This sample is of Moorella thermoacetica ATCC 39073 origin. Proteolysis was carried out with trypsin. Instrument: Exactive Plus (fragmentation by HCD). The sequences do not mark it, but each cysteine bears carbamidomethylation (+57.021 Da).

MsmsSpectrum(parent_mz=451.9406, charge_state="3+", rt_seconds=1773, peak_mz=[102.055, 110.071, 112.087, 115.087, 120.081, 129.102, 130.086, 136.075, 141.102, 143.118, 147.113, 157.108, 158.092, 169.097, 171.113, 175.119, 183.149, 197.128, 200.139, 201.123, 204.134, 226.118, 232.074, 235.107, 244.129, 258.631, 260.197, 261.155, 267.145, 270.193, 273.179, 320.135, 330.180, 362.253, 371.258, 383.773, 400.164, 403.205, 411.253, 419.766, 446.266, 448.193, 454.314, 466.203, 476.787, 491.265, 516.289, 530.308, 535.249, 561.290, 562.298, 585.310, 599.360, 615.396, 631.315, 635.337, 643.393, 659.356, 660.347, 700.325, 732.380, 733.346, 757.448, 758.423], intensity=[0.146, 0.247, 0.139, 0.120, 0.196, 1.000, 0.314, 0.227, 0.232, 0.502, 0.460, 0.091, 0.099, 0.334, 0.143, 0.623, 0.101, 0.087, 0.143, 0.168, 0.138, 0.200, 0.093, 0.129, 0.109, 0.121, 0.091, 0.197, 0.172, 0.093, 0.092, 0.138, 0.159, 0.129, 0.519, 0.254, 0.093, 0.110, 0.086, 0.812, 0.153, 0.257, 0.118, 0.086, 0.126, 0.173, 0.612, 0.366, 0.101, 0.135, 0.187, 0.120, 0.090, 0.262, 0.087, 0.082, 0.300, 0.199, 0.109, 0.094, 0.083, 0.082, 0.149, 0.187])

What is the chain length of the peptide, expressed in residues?
Residue count: 11.

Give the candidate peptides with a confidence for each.
* RILAIRDNLNR [firm, 99%]

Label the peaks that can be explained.
112.087	imm R-NH3
157.108	y1-H2O
158.092	y1-NH3
175.119	y1
270.193	b2
362.253	b6^2
411.253	b7-NH3^2
419.766	b7^2
446.266	p-NH3^3
454.314	b4
476.787	b8^2
516.289	y4
599.360	y10^2
631.315	y5

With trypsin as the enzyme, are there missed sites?
Missed cleavage count: 2; located after R1 and R6.

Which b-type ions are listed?
b2, b4, b6, b7 and b8.

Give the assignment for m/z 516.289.
The signal at m/z 516.289 corresponds to y4, namely the last 4 residues (NLNR), charge 1+.

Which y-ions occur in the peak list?
y1, y4, y5 and y10.